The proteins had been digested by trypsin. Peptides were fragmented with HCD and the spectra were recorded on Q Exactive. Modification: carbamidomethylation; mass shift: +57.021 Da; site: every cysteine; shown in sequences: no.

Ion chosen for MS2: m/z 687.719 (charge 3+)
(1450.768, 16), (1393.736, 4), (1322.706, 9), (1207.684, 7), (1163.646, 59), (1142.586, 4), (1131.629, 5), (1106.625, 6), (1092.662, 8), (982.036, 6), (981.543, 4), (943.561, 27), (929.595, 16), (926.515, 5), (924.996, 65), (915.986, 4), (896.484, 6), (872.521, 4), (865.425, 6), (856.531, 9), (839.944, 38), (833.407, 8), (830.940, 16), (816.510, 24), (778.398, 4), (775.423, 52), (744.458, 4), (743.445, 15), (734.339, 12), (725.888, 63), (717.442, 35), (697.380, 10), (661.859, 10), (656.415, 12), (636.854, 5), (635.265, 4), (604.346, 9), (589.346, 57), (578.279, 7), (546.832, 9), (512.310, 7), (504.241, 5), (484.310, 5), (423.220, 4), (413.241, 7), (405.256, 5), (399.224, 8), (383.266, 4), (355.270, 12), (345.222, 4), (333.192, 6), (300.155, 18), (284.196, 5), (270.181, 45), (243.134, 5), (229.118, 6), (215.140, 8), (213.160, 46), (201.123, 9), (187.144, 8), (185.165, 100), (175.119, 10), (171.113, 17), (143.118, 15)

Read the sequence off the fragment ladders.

The precursor at m/z 687.719, charge 3+, has a neutral mass of 2060.135 Da.

Take water plus a proton (19.018) as the start and read the y series from the C-terminus:
y1 175.119: +156.101 = R
y3 345.222: +170.103 = a gap that fits A + V, or G + L/I (order open)
y5 589.346: +244.124 = a gap that fits F + P, or L/I + M (order open)
y6 717.442: +128.096 = K
y7 816.510: +99.068 = V
y8 929.595: +113.085 = L/I
y9 1092.662: +163.067 = Y
y10 1207.684: +115.022 = D
y11 1322.706: +115.022 = D
y12 1393.736: +71.030 = A
y13 1450.768: +57.032 = G
Whole peptide (MH+) minus the last y ion: 610.37 = an unassigned stretch

The b ions, taken from the N-terminus, build up from a proton (1.007):
b2 213.160: +212.153 = a gap that fits L/I + V (order open)
b3 270.181: +57.021 = G
b4 383.266: +113.085 = L/I
b5 512.310: +129.044 = E

b 512.310 plus y 1450.768 differs from the neutral mass plus two protons by 99.07 = V

The steps fix <gap 212.153>GLEVGADDYLVK<gap 244.124><gap 170.103>R, where a mass stands for residues that they leave open. Read L as L or I.

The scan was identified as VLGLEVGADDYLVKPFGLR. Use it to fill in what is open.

212.153 Da is VL, whose residues add up to 212.152.
244.124 Da is PF, whose residues add up to 244.121.
170.103 Da is GL, whose residues add up to 170.106.
Whole peptide: calculated 2060.131 Da, measured 2060.135.

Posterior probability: 0.99
Fragment assignments: internal LG-CO (143.12); internal LG (171.11); y1 (175.12); a2 (185.17); internal EV-CO (201.12); b2 (213.16); internal LE-CO (215.14); internal EV (229.12); internal LE (243.13); b3 (270.18); internal LGL (284.20); internal GLE (300.16); y3 (345.22); a4 (355.27); b4 (383.27); internal GLEV (399.22); internal LGLE (413.24); a5 (484.31); b5 (512.31); y9 2+ (546.83); y5 (589.35); y10 2+ (604.35); y11 2+ (661.86); y12 2+ (697.38); y6 (717.44); y13 2+ (725.89); y14 2+ (775.42); y7 (816.51); y15-H2O 2+ (830.94); y15 2+ (839.94); y16 2+ (896.48); y17-H2O 2+ (915.99); y17 2+ (925.00); y8 (929.60); y18 2+ (981.54); y18 2+ 13C (982.04); y9 (1092.66); y10 (1207.68); y11 (1322.71); y12 (1393.74); y13 (1450.77)
Another precursor seems to contribute: LVGYSLSPLLWK, charge 2, m/z 688.40; its peaks: y2 (333.19); y5 (656.42); y6 (743.45); y7 (856.53); y8 (943.56); y9 (1106.63); y10 (1163.65)